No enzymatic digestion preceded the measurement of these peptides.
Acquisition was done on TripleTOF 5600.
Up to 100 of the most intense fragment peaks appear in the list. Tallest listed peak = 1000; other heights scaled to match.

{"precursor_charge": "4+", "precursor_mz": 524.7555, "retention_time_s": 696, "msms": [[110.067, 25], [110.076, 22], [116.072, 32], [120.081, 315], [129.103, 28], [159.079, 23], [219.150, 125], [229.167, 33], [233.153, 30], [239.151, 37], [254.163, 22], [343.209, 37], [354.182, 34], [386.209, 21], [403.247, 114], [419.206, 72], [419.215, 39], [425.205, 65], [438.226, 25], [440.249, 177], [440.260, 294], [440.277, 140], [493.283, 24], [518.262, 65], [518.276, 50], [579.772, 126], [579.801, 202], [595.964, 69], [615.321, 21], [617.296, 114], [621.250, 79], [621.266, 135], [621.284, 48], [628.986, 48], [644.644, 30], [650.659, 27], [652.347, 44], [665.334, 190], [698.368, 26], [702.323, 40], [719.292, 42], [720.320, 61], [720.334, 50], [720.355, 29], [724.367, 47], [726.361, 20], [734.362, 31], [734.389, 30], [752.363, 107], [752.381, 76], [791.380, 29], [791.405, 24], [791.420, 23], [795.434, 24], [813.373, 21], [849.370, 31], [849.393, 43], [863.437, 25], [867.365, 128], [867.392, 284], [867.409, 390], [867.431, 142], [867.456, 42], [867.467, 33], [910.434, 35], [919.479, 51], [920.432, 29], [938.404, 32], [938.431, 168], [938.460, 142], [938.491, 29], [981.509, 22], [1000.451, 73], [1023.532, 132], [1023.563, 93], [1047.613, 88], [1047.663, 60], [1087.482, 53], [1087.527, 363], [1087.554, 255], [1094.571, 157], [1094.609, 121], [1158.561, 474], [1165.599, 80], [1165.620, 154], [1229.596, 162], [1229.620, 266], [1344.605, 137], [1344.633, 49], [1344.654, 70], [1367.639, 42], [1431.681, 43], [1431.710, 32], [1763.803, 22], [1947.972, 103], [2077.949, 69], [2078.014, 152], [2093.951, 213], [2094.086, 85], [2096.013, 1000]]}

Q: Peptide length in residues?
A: The peptide is 18 residues long.

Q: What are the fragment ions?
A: y1 +P 116.072, y3 +RA 343.209, y4 +P 440.260, y9 1087.527, y10 +A 1158.561, y10²⁺ 579.801, y11 +A 1229.596, y11²⁺ 615.321, y12 +D 1344.633, y13 +S 1431.681, y16³⁺ +RFD 617.296, b3 +FVR 403.247, b5 +FD 665.334, b6 +S 752.381, b7 +D 867.392, b8 +A 938.431, y6-CH4SO 652.347, y9-CH4SO 1023.532, y10-CH4SO 1094.571, y11-CH4SO 1165.599, b3-NH3 386.209, b6-H2O 734.362, b7-H2O 849.393, b7-H2O²⁺ 425.205, b8-H2O 920.432, a2 219.150, a8 910.434, prec 2096.013, int. RFD 419.206, int. VRFD 518.276, imm. F 120.081

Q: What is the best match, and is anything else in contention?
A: FVRFDSDAASQRM(ox)EPRAP (99%)